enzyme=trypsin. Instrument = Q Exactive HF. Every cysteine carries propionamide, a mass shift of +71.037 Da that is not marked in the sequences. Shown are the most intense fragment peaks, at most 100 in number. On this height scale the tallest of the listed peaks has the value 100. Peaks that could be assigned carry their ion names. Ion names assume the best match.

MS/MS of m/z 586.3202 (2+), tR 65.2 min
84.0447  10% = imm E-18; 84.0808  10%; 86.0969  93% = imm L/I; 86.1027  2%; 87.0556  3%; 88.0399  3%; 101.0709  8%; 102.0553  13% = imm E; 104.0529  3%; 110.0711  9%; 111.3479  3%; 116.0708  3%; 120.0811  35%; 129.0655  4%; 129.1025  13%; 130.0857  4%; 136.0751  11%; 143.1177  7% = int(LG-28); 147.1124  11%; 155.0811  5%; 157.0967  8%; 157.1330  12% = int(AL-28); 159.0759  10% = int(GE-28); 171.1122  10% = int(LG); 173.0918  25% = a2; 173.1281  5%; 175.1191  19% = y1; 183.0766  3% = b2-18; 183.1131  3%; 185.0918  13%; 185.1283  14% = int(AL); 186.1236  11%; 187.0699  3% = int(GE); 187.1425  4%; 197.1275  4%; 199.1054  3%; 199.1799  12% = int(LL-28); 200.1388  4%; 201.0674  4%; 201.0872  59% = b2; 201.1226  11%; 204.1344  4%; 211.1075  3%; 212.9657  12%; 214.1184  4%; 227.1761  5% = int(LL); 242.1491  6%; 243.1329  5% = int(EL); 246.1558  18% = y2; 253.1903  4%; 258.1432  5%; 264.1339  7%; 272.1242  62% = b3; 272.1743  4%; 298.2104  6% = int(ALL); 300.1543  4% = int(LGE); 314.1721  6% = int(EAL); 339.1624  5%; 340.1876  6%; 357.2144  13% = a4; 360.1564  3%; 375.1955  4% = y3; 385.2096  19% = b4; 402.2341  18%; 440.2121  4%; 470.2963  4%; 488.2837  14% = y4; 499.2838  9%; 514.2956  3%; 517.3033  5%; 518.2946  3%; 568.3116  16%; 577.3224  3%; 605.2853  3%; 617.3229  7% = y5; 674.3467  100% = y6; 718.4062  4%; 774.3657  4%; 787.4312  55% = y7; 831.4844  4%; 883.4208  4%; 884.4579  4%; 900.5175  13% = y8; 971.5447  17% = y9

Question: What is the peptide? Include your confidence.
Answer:
  AEALLGELEAR (0.99)

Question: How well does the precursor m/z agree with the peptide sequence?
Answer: We calculate m/z 586.3195, so the error is +1.2 ppm.